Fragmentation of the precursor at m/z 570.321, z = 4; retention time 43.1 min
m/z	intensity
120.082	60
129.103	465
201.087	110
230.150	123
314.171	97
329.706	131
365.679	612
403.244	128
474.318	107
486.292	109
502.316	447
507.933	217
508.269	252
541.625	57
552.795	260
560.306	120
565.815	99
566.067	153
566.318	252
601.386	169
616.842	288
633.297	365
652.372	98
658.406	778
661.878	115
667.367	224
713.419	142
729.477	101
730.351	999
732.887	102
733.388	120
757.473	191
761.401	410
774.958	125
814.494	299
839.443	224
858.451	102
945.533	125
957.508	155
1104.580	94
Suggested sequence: RVFVVGVGMTKFVKPGAENSR (very strong)
Modifications: none; Matched intensity: 88%; Bond coverage: 13 of 20; Source protein: Sterol carrier protein 2 (SCP2, P22307); Location: 13-33; Taxon: Homo sapiens; Precursor neutral mass: 2277.255 Da; Residues whose order the peaks leave open: R1-F3, G16-R21
Ion assignments:
- 633.30: y6
- 730.35: y7
- 365.68: y7²⁺
- 858.45: y8
- 957.51: y9
- 1104.58: y10
- 552.80: y10²⁺
- 616.84: y11²⁺
- 667.37: y12²⁺
- 732.89: y13²⁺
- 761.40: y14²⁺
- 507.93: y14³⁺
- 839.44: y16²⁺
- 403.24: b3
- 502.32: b4
- 601.39: b5
- 658.41: b6
- 329.71: b6²⁺
- 757.47: b7
- 814.49: b8
- 945.53: b9
- 774.96: b14²⁺
- 652.37: b12-H2O²⁺
- 474.32: a4
- 729.48: a7
- 565.82: p-H2O⁴⁺
- 566.07: p-NH3⁴⁺
- 201.09: AE internal
- 230.15: TK internal
- 120.08: immonium F
- 508.27: y14³⁺+i
- 566.32: p-NH3⁴⁺+i
- 733.39: y13²⁺+i

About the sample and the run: In terms of species, the sample is from Homo sapiens. The proteins had been digested by trypsin. Method used for fragmentation: HCD.